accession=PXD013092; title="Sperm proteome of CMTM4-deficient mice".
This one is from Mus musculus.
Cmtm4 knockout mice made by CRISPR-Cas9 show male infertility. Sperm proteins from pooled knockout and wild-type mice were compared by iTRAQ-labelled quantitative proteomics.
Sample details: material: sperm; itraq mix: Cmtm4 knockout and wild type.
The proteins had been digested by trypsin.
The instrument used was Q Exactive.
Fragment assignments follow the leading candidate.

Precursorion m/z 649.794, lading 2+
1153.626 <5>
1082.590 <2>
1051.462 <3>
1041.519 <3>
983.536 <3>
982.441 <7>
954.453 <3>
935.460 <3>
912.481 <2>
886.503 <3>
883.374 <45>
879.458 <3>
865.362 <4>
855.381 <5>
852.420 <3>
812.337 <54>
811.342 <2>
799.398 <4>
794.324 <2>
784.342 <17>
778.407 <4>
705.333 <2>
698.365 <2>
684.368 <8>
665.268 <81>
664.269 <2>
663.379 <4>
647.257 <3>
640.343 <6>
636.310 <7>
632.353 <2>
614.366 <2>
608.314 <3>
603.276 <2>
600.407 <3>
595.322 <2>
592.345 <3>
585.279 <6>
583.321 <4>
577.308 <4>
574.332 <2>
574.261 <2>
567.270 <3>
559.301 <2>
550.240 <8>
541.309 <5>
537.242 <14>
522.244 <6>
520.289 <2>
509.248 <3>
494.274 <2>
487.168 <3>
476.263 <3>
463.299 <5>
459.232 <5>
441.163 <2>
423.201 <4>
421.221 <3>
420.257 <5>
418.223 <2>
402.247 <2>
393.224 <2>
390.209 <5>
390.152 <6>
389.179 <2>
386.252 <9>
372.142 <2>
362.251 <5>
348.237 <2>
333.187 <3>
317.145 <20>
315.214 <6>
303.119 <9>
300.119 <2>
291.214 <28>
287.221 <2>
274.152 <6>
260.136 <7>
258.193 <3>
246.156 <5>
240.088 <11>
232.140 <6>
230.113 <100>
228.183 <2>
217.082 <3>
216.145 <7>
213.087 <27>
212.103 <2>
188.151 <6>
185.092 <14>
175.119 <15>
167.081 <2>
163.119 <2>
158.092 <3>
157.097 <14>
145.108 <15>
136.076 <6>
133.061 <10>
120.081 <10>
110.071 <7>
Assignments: {"imm F": 120.081, "y1": 133.061, "whole tag": 145.108, "int(SP-CO)": 157.097, "int(SP-H2O)": 167.081, "int(SP)": 185.092, "y2-H2O": 212.103, "y2-NH3": 213.087, "y2": 230.113, "b1": 232.140, "y3-NH3": 300.119, "y3": 317.145, "b2": 333.187, "b3": 390.209, "a4": 522.244, "b4": 550.240, "b5-H2O": 647.257, "b5": 665.268, "a6": 784.342, "b6-H2O": 794.324, "b6": 812.337, "a7": 855.381, "b7-H2O": 865.362, "b7": 883.374, "b8": 982.441, "b9-H2O": 1051.462}
Top hit: (itraq4)-STGC(cam)DFAVSPN
Conf.: secure
Theoretical neutral mass: 1297.5731 Da | Matched intensity: 59% | Backbone bonds with an ion: 10 of 10 | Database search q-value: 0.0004 | Source protein: Succinyl-CoA:3-ketoacid coenzyme A transferase 1, mitochondrial (Oxct1, Q9D0K2) | Protein positions: 501-511 | Organism: Mus musculus | Neutral mass: 1297.573 Da | Termini: one end was not made by the enzyme | Stretches of unproven order: none